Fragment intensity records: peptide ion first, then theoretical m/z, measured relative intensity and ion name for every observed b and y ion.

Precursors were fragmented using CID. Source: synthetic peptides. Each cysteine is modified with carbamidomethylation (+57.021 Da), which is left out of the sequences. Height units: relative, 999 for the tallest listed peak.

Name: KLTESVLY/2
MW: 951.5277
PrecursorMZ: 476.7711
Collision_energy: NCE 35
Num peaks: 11
182.081 430 y1+
242.186 20 b2+
295.165 190 y2+
343.234 20 b3+
386.234 90 b7++
394.234 20 y3+
559.309 20 b5+
610.308 10 y5+
658.377 280 b6+
711.356 20 y6+
771.461 999 b7+

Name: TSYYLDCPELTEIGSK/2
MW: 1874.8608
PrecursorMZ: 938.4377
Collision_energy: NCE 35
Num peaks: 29
291.166 70 y3+
352.150 50 b3+
404.250 90 y4+
487.264 120 y9++
515.214 100 b4+
533.293 100 y5+
567.279 20 y10++
624.792 20 y11++
628.298 100 b5+
634.341 180 y6+
681.334 50 y12++
743.325 210 b6+
747.425 90 y7+
762.866 200 y13++
844.398 320 y14++
876.467 50 y8+
887.914 20 y15++
903.355 230 b7+
973.520 999 y9+
1129.451 40 b9+
1133.551 679 y10+
1242.535 90 b10+
1248.578 849 y11+
1343.582 70 b11+
1361.662 380 y12+
1472.625 30 b12+
1524.725 120 y13+
1585.709 110 b13+
1642.730 10 b14+

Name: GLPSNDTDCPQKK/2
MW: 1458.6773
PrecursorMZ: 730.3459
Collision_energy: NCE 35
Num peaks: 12
500.319 30 y4+
553.251 30 y9++
645.293 999 y11++
660.350 140 y5+
701.835 30 y12++
800.342 40 b8+
876.424 40 y7+
991.451 30 y8+
1105.494 20 y9+
1192.526 10 y10+
1289.579 30 y11+
1313.579 10 b12+

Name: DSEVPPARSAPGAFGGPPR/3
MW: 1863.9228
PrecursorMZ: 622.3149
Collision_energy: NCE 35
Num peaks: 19
332.109 80 b3+
369.224 20 y3+
426.246 20 y4+
428.227 160 y9++
431.177 170 b4+
483.267 40 y5+
505.749 100 b10++
554.275 20 b11++
585.312 20 y12++
630.336 20 y6+
669.357 10 y14++
691.839 40 b14++
717.884 999 y15++
720.349 40 b15++
748.860 40 b16++
767.418 60 y16++
831.939 30 y17++
855.447 100 y9+
1010.490 50 b10+

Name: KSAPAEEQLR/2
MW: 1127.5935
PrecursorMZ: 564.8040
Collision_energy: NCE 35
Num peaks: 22
175.119 37 y1+
216.134 25 b2+
287.171 62 b3+
288.203 25 y2+
337.677 25 y5++
373.196 37 y6++
416.262 123 y3+
421.722 284 y7++
455.261 37 b5+
457.241 333 y8++
477.748 25 b9++
500.757 86 y9++
545.304 160 y4+
584.304 49 b6+
674.347 136 y5+
713.346 74 b7+
745.384 86 y6+
841.405 25 b8+
842.437 999 y7+
913.474 333 y8+
954.489 62 b9+
1000.506 691 y9+